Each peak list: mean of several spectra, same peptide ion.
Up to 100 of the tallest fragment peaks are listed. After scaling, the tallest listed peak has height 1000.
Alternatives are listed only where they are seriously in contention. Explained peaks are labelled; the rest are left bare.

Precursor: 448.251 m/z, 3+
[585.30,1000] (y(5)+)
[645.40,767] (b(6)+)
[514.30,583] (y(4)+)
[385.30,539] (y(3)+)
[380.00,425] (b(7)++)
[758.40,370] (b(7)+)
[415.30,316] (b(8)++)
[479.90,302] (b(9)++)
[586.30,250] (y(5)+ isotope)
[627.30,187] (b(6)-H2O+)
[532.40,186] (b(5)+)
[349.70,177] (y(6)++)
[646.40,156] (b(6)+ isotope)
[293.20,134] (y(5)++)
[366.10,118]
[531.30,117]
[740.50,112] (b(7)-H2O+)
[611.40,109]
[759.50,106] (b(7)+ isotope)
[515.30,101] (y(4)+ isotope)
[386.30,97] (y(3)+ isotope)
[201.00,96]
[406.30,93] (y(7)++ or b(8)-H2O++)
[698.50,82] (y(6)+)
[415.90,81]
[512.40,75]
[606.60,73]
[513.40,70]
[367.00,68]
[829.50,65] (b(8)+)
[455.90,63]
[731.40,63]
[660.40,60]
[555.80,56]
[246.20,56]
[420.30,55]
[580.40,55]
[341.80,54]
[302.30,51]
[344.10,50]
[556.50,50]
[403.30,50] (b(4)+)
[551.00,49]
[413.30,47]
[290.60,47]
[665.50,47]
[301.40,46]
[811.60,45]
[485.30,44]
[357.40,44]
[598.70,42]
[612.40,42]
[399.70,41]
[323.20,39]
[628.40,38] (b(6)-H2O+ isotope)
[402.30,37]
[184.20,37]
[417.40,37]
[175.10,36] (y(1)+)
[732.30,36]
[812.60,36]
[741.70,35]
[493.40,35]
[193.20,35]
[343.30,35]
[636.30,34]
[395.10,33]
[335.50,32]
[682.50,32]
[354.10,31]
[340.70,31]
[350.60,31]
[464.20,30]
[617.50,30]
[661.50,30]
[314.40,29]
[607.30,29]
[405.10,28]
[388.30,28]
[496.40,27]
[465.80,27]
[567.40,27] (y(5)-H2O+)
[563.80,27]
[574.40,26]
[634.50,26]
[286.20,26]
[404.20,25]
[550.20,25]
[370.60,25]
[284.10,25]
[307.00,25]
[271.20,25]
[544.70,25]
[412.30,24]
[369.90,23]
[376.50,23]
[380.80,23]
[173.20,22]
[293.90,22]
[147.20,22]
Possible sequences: {"MTIGEIIAEPLR": "99%"}
Molecular formula: C59H103N15O18S
Theoretical neutral mass: 1341.7326 Da
Share of listed intensity explained: 66%
Protein match: Oligopeptide transport ATP-binding protein OppF (oppF, P77737)
Position in protein: 118-129
Organism: Escherichia coli

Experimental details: The sample was sourced from Escherichia coli. Fragmentation was carried out by CID. Low-resolution MS/MS; allow 0.5 m/z on fragment masses.